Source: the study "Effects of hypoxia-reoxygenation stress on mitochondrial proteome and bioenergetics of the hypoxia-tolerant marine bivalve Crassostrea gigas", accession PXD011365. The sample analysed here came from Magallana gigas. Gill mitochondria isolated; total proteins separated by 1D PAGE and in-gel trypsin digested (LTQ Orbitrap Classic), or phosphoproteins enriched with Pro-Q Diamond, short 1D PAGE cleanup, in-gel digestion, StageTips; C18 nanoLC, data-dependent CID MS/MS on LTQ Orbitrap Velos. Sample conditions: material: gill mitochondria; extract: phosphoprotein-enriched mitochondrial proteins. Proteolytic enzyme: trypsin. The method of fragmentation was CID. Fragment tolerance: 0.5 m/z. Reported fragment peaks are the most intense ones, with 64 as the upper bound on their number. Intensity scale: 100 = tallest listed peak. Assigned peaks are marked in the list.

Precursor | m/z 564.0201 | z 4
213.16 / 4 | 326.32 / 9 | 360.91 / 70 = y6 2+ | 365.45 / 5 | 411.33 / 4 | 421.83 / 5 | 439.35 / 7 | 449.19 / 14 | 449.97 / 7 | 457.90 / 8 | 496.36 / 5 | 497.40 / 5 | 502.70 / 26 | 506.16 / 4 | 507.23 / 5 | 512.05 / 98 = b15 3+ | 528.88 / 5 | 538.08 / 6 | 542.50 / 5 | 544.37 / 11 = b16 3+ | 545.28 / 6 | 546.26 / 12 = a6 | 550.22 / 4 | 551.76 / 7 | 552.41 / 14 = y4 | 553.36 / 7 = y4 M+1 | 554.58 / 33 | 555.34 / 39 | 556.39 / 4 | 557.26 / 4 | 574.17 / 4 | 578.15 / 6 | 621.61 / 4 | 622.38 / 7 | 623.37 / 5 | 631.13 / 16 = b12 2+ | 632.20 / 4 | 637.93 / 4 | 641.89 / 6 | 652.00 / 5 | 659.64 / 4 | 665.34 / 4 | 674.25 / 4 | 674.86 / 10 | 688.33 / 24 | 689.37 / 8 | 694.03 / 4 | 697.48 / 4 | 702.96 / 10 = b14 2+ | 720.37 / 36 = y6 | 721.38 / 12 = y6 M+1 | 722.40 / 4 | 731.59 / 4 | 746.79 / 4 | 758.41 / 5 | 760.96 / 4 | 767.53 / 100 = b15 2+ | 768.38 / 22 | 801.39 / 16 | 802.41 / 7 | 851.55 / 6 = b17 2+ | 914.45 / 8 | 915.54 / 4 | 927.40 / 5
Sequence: AC[Carbamidomethyl]VEGGAHHLDISGEPAYIEK
Reliability: 0.99
Alternatives: n/a
Mass error: -0.8 ppm; Bonds covered: 5 of 20; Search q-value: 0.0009; Neutral mass: 2252.051 Da